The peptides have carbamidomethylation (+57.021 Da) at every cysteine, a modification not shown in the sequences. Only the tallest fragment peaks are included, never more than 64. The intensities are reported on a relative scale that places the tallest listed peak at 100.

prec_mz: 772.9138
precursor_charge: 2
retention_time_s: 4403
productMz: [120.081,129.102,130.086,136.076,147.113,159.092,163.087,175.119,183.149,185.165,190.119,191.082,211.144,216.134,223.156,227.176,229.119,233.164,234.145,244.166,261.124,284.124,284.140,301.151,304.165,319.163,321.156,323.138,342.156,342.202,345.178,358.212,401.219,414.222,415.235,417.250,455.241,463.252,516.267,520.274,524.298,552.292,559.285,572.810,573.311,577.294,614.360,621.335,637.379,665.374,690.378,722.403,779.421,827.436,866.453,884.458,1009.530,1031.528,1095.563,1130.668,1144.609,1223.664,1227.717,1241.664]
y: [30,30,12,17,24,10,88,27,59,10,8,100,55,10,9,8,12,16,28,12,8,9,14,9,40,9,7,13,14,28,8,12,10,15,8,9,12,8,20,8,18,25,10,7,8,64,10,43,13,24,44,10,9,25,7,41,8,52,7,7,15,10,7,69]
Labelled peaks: 147.113 [y1 +K] | 234.145 [y2 +S] | 463.252 [y4 +TQ] | 520.274 [y5 +G] | 577.294 [y6 +G] | 690.378 [y7 +I] | 827.436 [y8 +H] | 414.222 [y8++] | 884.458 [y9 +G] | 1031.528 [y10 +F] | 516.267 [y10++] | 1144.609 [y11 +L] | 572.810 [y11++] | 1241.664 [y12 +P] | 621.335 [y12++] | 191.082 [b1 +[Carbamyl]-F] | 304.165 [b2 +L] | 401.219 [b3 +P] | 129.102 [y1-H2O] | 130.086 [y1-NH3] | 216.134 [y2-H2O] | 345.178 [y3-NH3] | 559.285 [y6-H2O] | 866.453 [y9-H2O] | 1223.664 [y12-H2O] | 163.087 [a1] | 183.149 [int(LP-CO)] | 211.144 [int(LP)] | 342.156 [int(FGH)] | 358.212 [int(PLF)] | 415.235 [int(PLFG)] | 455.241 [int(LFGH)] | 552.292 [int(PLFGH)] | 665.374 [int(PLFGHI)] | 120.081 [imm(F)] | 573.311 [y11++ isotope]
Proposed peptide: [Carbamyl]-FLPLFGHIGGTQSK
ID confidence: 99%
Lower-ranked matches: n/a
Modifications: carbamylation on the N-terminus
Matched intensity: 76%
Backbone bonds with an ion: 12 of 13
Source protein: Centrosome-associated protein 350 (CEP350, Q5VT06)
Residues: 1038-1051
Species: Homo sapiens
Precursor neutral mass: 1543.813 Da

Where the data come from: The sample derives from Homo sapiens. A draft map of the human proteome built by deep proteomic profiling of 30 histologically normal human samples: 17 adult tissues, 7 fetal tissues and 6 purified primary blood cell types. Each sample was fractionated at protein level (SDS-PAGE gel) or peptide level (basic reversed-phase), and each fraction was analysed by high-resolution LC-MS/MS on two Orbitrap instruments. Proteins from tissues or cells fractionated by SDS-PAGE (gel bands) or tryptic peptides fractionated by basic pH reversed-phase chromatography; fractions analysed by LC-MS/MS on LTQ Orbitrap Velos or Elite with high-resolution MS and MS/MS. Conditions of this sample: clinical group: histologically normal; time: adult; material: CD4+ T cells; extract: basic reversed-phase peptide fractionation; method: basic reversed-phase fractionation, LTQ Orbitrap Elite; fraction: 04. Protein digestion was performed with trypsin. The spectra were recorded with HCD fragmentation.